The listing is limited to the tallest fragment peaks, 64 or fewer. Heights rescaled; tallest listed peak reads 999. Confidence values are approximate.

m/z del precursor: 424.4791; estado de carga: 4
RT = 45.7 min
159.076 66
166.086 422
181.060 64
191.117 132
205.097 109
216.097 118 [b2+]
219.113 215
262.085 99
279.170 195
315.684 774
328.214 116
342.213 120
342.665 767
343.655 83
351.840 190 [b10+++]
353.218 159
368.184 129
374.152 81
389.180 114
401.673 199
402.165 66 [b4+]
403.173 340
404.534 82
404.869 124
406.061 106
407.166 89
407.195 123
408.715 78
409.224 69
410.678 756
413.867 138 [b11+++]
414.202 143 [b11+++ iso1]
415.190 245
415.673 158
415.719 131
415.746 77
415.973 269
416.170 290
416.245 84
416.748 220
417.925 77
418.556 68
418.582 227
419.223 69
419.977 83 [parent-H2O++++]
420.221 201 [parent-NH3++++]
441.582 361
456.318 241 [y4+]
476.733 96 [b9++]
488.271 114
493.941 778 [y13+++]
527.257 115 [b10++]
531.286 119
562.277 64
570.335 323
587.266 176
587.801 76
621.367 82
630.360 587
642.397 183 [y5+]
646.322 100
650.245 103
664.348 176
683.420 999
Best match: SQDASRAHVTWPKVL
Assignment confidence: 90%
Modified residues: none
Chemical formula: C75H119N23O22
From protein: Serine hydroxymethyltransferase (shmt, Q8W4V3)
Order not fixed by the main ion series: S1-Q2, D3-A4, S5-V9, P12-L15

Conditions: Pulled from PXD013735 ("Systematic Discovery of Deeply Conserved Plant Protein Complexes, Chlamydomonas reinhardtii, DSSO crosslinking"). Species sampled: Chlamydomonas reinhardtii. Co-fractionation and crosslinking mass spectrometry to discover conserved protein complexes in Chlamydomonas reinhardtii. A native cell extract was separated by size exclusion chromatography. Each fraction was crosslinked with DSSO and digested with trypsin or chymotrypsin, and each digest was run twice. Protein cleavage by chymotrypsin. Acquisition: CID on Orbitrap Fusion Lumos.